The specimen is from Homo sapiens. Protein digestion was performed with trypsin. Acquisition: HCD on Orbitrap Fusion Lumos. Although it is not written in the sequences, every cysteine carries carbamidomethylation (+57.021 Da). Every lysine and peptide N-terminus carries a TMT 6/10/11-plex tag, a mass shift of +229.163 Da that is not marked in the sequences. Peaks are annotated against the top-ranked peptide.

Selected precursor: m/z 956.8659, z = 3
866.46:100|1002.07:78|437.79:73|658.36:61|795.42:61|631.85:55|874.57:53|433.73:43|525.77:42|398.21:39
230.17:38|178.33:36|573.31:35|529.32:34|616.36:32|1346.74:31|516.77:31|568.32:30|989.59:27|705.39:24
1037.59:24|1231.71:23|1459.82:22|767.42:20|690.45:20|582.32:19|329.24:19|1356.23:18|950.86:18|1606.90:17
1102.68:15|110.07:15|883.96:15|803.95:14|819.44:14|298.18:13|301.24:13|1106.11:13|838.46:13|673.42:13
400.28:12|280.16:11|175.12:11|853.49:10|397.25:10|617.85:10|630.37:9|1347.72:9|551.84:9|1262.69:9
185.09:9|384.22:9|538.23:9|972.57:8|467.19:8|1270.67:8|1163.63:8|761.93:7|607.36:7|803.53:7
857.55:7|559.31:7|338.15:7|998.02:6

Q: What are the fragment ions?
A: 110.07 Imm-H | 175.12 y1 | 185.09 int(PS) | 230.17 tag ion | 280.16 int(PSI-H2O) | 298.18 int(PSI) | 301.24 a1 | 329.24 b1 | 338.15 int(EHA) | 397.25 int(PSIV) | 398.21 b5++ | 400.28 b2 | 433.73 b6++ | 437.79 y6++ | 467.19 int(AEEH) | 516.77 b8-H2O++ | 525.77 b8++ | 529.32 b3 | 551.84 y8++ | 573.31 b9-H2O++ | 582.32 b9++ | 607.36 y9-H2O++ | 616.36 y9++ | 630.37 a4 | 631.85 b10++ | 658.36 b4 | 673.42 y4-NH3 | 690.45 y4 | 705.39 b11++ | 761.93 b12++ | 767.42 a5 | 795.42 b5 | 803.53 y5 | 803.95 y12++ | 819.44 b13++ | 838.46 a6 | 853.49 y13++ | 857.55 y6-NH3 | 866.46 b6 | 874.57 y6 | 883.96 b14++ | 950.86 p-H2O+++ | 972.57 y7-NH3 | 989.59 y7 | 998.02 b16++ | 1002.07 y16++ | 1037.59 y17++ | 1102.68 y8 | 1106.11 y18++ | 1163.63 b9 | 1231.71 y9 | 1262.69 b10 | 1346.74 y10 | 1459.82 y11 | 1606.90 y12

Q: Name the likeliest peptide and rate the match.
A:
- VAEEHAPSIVFIDEIDAIGTKR	99%

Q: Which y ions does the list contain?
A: y1, y4, y5, y6, y7, y8, y9, y10, y11, y12, y13, y16, y17 and y18.

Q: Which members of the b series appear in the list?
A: b1, b2, b3, b4, b5, b6, b8, b9, b10, b11, b12, b13, b14 and b16.